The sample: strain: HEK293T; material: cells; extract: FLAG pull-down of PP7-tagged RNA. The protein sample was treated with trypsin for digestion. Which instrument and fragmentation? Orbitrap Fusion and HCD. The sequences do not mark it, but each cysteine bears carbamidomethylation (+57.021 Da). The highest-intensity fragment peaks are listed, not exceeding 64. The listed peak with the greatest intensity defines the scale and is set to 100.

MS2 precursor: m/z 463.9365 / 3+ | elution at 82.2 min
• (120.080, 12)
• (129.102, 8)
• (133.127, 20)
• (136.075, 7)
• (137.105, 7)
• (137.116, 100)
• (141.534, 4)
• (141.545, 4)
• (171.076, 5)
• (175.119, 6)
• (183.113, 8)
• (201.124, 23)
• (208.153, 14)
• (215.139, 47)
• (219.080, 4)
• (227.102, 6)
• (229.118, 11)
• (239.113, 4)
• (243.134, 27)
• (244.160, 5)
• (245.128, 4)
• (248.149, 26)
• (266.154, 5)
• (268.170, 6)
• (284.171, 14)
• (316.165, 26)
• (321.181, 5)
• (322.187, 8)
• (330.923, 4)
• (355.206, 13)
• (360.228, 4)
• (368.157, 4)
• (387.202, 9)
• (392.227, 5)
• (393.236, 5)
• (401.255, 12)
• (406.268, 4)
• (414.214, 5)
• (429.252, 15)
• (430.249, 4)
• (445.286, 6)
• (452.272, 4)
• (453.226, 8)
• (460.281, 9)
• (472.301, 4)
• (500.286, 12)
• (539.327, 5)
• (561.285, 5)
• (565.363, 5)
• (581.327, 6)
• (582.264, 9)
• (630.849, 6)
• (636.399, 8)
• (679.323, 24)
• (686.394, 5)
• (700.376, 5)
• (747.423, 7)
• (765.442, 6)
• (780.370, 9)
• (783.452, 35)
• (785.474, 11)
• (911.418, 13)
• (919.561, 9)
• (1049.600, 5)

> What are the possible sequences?
IEVEK(+8)PFAIAK(+8)E, confident, 99%

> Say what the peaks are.
y2 (284.171); y3 (355.206); y5 (539.327); y6 (686.394); y7 (783.452); y7++ (392.227); y8 (919.561); y8++ (460.281); b2 (243.134); y7-H2O (765.442); a2 (215.139); internal-PFA (316.165); internal-PFAI (429.252); internal-K(+8)PFA (452.272); internal-PFAIA (500.286); internal-PFAIAK(+8) (636.399); F immonium (120.080)